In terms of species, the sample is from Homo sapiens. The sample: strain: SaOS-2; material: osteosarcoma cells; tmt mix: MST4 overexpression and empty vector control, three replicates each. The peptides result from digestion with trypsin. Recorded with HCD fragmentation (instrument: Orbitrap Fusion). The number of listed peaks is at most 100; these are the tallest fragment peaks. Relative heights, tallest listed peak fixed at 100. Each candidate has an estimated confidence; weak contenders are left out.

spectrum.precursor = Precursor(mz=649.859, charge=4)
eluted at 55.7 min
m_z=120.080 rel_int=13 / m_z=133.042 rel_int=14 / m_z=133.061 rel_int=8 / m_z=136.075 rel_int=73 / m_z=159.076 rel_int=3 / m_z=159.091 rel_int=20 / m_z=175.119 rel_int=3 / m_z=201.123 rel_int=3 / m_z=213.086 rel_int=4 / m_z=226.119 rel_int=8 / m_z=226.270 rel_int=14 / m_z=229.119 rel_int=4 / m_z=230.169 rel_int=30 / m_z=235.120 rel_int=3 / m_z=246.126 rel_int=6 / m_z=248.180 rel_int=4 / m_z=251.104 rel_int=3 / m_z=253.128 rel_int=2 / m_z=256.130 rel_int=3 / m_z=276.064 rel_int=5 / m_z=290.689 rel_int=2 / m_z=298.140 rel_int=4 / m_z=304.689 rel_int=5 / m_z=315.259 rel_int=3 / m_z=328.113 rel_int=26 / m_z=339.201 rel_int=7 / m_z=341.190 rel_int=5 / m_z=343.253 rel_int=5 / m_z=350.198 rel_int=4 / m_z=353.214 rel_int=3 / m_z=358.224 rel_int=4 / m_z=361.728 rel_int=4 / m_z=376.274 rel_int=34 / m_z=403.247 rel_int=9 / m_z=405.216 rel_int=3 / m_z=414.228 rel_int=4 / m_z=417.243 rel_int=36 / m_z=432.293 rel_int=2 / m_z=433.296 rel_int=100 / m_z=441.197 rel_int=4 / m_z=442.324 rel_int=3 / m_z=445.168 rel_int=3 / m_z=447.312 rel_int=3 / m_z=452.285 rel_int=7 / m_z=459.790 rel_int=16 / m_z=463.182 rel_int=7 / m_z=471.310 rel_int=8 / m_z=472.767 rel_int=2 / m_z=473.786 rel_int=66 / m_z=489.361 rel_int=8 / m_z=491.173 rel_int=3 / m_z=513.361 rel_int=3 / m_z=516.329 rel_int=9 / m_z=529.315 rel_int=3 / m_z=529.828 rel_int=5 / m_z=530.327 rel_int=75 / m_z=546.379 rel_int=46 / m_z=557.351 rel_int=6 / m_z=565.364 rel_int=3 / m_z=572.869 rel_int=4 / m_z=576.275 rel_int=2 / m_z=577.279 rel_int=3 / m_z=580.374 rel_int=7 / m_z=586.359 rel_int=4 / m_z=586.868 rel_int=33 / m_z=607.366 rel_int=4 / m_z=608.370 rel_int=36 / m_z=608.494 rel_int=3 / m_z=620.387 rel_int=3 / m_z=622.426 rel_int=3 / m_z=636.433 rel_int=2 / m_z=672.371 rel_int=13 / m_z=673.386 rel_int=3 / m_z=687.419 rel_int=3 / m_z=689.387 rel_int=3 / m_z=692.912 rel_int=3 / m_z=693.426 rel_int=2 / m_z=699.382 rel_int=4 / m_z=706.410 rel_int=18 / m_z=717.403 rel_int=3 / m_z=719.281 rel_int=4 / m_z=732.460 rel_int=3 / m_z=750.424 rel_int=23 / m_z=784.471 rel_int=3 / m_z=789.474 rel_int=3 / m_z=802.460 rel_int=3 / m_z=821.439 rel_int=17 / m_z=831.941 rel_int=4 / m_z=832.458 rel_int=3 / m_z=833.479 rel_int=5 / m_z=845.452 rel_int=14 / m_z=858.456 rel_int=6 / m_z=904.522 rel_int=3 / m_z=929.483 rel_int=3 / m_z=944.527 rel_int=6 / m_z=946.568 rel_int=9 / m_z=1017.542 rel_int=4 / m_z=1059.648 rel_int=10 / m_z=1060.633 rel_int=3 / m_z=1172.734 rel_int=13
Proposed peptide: [+229.1629]-QLHPQLLLPDDYLDC[+57.0215]LGK[+229.1629] (99%)
PTMs: a TMT 6/10/11-plex tag on the N-terminus, carbamidomethylation on C15 and a TMT 6/10/11-plex tag on K18
Backbone bonds with an ion: 15 of 17
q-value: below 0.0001
Species: Homo sapiens
Neutral mass: 2595.407 Da
Fragment assignments:
433.296,y2+
530.327,b7++
136.075,Y immonium
473.786,b6++
546.379,y3+
417.243,b5++
608.370,b3+
376.274,y1+
586.868,b8++
230.169,intact tag
328.113,internal PDD
750.424,b11++
706.410,y4+
821.439,y5+
133.042,C(cam) immonium
1172.734,b8+
1059.648,b7+
946.568,b6+
226.119,internal PQ
471.310,b2+
339.201,internal PQL
452.285,internal PQLL
580.374,a3+
276.064,internal DC[+57.0215]
833.479,b5+
304.689,b3++
213.086,internal PD
229.119,internal LD
358.224,b1+
441.197,internal LPDD
719.281,internal PDDYLD
692.912,b10++
491.173,internal PDDY
687.419,b4-H2O+
235.120,internal HP
201.123,internal LD-CO
353.214,b4++
689.387,y4-NH3+